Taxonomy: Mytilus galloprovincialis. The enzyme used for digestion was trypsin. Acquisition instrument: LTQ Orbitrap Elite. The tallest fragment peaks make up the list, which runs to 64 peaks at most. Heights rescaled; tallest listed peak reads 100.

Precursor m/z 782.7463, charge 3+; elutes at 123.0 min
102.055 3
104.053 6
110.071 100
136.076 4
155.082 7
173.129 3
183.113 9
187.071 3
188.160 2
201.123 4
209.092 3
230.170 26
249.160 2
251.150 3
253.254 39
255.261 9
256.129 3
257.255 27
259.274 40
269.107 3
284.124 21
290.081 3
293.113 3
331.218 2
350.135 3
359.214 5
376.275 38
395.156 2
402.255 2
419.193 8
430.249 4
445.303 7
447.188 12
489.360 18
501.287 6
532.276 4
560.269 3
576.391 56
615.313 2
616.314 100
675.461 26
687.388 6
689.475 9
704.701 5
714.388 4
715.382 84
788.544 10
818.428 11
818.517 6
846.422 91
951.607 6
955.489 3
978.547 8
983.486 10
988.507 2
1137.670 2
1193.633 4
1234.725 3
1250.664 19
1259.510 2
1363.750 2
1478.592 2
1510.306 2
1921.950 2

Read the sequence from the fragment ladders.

Precursor neutral mass is 2345.217 Da (m/z 782.7463, charge state 3+).

y ladder from the C-terminus, baseline water + proton = 19.018:
y1 376.275: +357.257 = K(+229.16)
y2 489.360: +113.085 = L/I
y3 576.391: +87.031 = S
y4 689.475: +113.084 = L/I
y5 818.517: +129.042 = E
y6 978.547: +160.030 = C(+57.02)
y8 1193.633: +215.086 = a gap, perhaps N + T, or Q + S
y9 1250.664: +57.031 = G
y10 1363.750: +113.086 = L/I
How far from the last y ion to MH+? 982.47 = an open gap

b series, N-terminal end first, starting from the mass of a proton (1.007):
b1 359.214: +358.207 = E with the terminal +229.16
b2 430.249: +71.035 = A
b3 501.287: +71.038 = A
b4 616.314: +115.027 = D
b5 715.382: +99.068 = V
b6 846.422: +131.040 = M
b7 983.486: +137.064 = H

These singly charged ions give only part of the sequence: [TMT6plex]-EAADVMHLG[215.086]C[Carbamidomethyl]ELSLK[TMT6plex]. L = Leu or Ile.

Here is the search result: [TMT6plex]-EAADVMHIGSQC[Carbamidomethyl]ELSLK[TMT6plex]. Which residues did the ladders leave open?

215.086 Da is SQ, whose residues add up to 215.091.
Peptide mass: 2345.212 Da (calculated).

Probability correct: 99%
Matched peaks: 102.06 is immonium E; 104.05 is immonium M; 110.07 is immonium H; 173.13 is internal LS-28; 183.11 is internal LS-18; 187.07 is internal AD; 201.12 is internal LS; 230.17 is intact tag; 251.15 is internal HI; 269.11 is internal MH; 290.08 is internal C[Carbamidomethyl]E; 331.22 is a1; 359.21 is b1; 376.28 is y1; 402.26 is a2; 430.25 is b2; 489.36 is y2; 501.29 is b3; 576.39 is y3; 616.31 is b4; 687.39 is a5; 689.48 is y4; 715.38 is b5; 818.43 is a6; 818.52 is y5; 846.42 is b6; 955.49 is a7; 978.55 is y6; 983.49 is b7; 1193.63 is y8; 1250.66 is y9; 1363.75 is y10